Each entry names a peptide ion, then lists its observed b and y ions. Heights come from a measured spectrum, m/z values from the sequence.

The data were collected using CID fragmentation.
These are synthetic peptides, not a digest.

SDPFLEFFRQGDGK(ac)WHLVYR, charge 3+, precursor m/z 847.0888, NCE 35
338.182: 59 [y2]; 344.200: 59 [y5++];
437.251: 118 [y3]; 550.335: 587 [y4];
560.271: 118 [b5]; 687.394: 294 [y5];
689.314: 118 [b6]; 748.844: 59 [b13++];
778.908: 118 [y12++]; 833.897: 59 [b14++];
836.383: 59 [b7]; 852.442: 59 [y13++];
873.473: 176 [y6]; 925.976: 646 [y14++];
926.936: 176 [b15++]; 990.497: 999 [y15++];
995.466: 176 [b16++]; 1047.039: 764 [y16++];
1052.008: 59 [b17++]; 1100.600: 235 [y8];
1101.542: 235 [b18++]; 1120.574: 294 [y17++];
1169.100: 470 [y18++]; 1183.074: 118 [b19++];
1439.659: 176 [b12]

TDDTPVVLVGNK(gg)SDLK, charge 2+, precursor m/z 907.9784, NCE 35
260.197: 20 [y2]; 332.109: 30 [b3];
375.224: 30 [y3]; 433.157: 70 [b4];
462.256: 50 [y4]; 530.209: 20 [b5];
593.843: 20 [y10++]; 629.278: 60 [b6];
643.377: 10 [y11++]; 691.904: 420 [y12++];
704.394: 80 [y5]; 728.346: 160 [b7];
742.428: 160 [y13++]; 799.941: 130 [y14++];
818.437: 140 [y6]; 834.926: 30 [b15++];
841.430: 180 [b8]; 857.455: 30 [y15++];
875.458: 999 [y7]; 940.499: 220 [b9];
974.527: 490 [y8]; 997.520: 30 [b10];
1087.611: 589 [y9]; 1111.563: 20 [b11];
1186.679: 250 [y10]; 1285.747: 30 [y11];
1353.701: 40 [b12]; 1382.800: 190 [y12];
1440.733: 20 [b13]; 1555.760: 80 [b14];
1668.844: 20 [b15]

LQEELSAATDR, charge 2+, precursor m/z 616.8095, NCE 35
175.119: 20 [y1]; 242.150: 270 [b2];
290.146: 50 [y2]; 371.193: 100 [b3];
391.194: 160 [y3]; 462.231: 250 [y4];
496.238: 10 [y9++]; 500.235: 120 [b4];
533.268: 300 [y5]; 560.267: 80 [y10++];
700.351: 110 [b6]; 733.384: 240 [y7];
771.388: 80 [b7]; 842.425: 60 [b8];
862.427: 260 [y8]; 943.473: 20 [b9];
991.469: 999 [y9]; 1058.500: 30 [b10]

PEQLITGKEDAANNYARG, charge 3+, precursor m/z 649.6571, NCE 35
227.103: 140 [b2]; 232.140: 20 [y2];
303.178: 100 [y3]; 347.667: 20 [y6++];
355.161: 320 [b3]; 383.186: 20 [y7++];
418.704: 10 [y8++]; 466.241: 210 [y4];
468.245: 270 [b4]; 498.772: 40 [b9++];
556.285: 200 [b10++]; 580.284: 250 [y5];
581.329: 400 [b5]; 591.804: 70 [b11++];
604.786: 60 [y11++]; 627.322: 70 [b12++];
633.297: 250 [y12++]; 682.377: 140 [b6];
684.344: 659 [b13++]; 694.327: 390 [y6];
739.398: 30 [b7]; 740.363: 869 [y14++];
741.365: 180 [b14++]; 765.364: 230 [y7];
796.905: 659 [y15++]; 822.897: 60 [b15++];
836.401: 160 [y8]; 858.415: 30 [b16++];
860.934: 999 [y16++]; 867.493: 40 [b8];
925.456: 250 [y17++]; 951.428: 110 [y9];
996.536: 20 [b9]; 1080.470: 90 [y10];
1111.563: 20 [b10]; 1182.600: 30 [b11];
1253.637: 30 [b12]; 1367.680: 10 [b13]